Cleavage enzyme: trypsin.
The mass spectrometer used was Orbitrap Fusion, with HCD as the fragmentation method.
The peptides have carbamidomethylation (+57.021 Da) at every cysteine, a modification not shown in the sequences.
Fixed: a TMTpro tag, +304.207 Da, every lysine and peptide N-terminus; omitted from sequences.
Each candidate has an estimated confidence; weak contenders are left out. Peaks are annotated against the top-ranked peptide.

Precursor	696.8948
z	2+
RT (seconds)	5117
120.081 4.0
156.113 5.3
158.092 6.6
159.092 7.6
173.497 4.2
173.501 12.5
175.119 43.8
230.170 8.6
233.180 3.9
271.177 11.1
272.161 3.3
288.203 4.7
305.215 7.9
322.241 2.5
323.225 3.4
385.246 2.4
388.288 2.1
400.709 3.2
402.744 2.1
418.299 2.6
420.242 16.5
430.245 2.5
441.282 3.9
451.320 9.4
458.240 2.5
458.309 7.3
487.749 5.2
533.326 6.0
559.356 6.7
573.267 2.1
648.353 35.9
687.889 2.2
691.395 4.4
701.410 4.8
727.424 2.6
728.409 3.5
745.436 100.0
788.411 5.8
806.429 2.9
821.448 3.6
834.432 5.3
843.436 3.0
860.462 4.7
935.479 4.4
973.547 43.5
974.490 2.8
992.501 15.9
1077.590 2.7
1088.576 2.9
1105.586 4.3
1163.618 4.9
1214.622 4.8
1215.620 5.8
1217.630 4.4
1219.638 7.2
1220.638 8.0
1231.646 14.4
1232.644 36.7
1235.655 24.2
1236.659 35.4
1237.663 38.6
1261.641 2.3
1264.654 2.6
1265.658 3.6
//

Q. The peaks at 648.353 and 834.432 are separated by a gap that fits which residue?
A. The step is 186.079; tryptophan (W) has residue mass 186.079 and matches it.

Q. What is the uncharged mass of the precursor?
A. Taking the proton mass 1.00728 off the m/z and then multiplying by 2 gives 1391.775 Da.

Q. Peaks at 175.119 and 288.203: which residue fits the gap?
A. A residue mass of 113.084, that of leucine or isoleucine (L/I), matches the observed gap of 113.084.

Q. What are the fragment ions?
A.
y1 +R	175.119
y2 +L	288.203
y4 +GL	458.309
y5 +T	559.356
y6 +W	745.436
y7 +D	860.462
y8 +L	973.547
b1 +D	420.242
b2 +L	533.326
b3 +D	648.353
b4 +W	834.432
b5 +T	935.479
b6 +G	992.501
b7 +L	1105.586
y1-NH3	158.092
y2-NH3	271.177
y4-NH3	441.282
y6-H2O	727.424
y6-NH3	728.409
y7-NH3	843.436
b6-H2O	974.490
a7	1077.590
p-H2O++	687.889
int TGL	272.161
int TGLL	385.246
int WTGL	458.240
imm. W	159.092
cleaved tag	305.215

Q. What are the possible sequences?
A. DLDWTGLLR, 0.99